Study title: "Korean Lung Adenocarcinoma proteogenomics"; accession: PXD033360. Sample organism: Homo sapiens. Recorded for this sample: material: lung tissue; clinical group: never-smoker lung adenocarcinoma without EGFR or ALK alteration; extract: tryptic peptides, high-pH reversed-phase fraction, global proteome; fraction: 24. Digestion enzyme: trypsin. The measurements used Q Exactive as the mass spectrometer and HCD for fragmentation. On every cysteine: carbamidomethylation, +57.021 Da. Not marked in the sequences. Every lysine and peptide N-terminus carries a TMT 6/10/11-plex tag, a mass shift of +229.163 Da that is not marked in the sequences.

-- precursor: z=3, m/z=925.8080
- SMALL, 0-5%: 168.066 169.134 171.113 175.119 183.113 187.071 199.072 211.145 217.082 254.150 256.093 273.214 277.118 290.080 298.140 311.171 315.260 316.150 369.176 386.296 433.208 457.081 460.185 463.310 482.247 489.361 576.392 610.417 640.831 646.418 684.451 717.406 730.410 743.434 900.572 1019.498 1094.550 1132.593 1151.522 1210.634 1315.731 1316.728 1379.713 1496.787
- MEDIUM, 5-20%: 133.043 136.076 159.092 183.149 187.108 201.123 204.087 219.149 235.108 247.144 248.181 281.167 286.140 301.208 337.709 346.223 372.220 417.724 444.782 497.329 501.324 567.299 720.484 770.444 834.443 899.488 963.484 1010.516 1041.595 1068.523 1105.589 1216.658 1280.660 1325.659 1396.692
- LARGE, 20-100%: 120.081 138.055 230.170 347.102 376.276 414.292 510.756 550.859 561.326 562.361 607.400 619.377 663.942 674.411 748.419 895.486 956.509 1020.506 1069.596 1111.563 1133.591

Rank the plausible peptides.
ALM[Oxidation]LCEGLFVADVTDFEGWK
Match confidence: 99%
Could also be: none in contention

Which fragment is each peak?
y1 = 376.276, b7 = 1020.506, immonium F = 120.081, cleaved tag = 230.170, y3 = 619.377, b8 = 1133.591, b4 = 674.411, y7 = 1111.563, b3 = 561.326, y5 = 895.486, b7-CH4SO = 956.509, y4 = 748.419, y2 = 562.361, internal CEG = 347.102, b8-CH4SO = 1069.596, b2 = 414.292, y6 = 1010.516, internal FV-CO = 219.149, internal FV = 247.144, b6 = 963.484, b9-CH4SO = 1216.658, b3-CH4SO = 497.329, internal VAD = 286.140, b6-CH4SO = 899.488, a8 = 1105.589, b9 = 1280.660, b5 = 834.443, b1 = 301.208, y9 = 1325.659, internal VT = 201.123, immonium C(cam) = 133.043, b5-CH4SO = 770.444, y10 = 1396.692, immonium W = 159.092, internal EG = 187.071, y4-H2O = 730.410, internal DVT-H2O = 298.140, a2 = 386.296, y8 = 1210.634, b10-CH4SO iso1 = 1316.728, internal GL = 171.113, internal TD-H2O = 199.072, b10-CH4SO = 1315.731, internal FE = 277.118, internal FVAD = 433.208, internal TD = 217.082, internal VT-H2O = 183.113, internal DVT = 316.150, a4 = 646.418, a1 = 273.214, internal LCEG = 460.185, b4-CH4SO = 610.417, internal CE = 290.080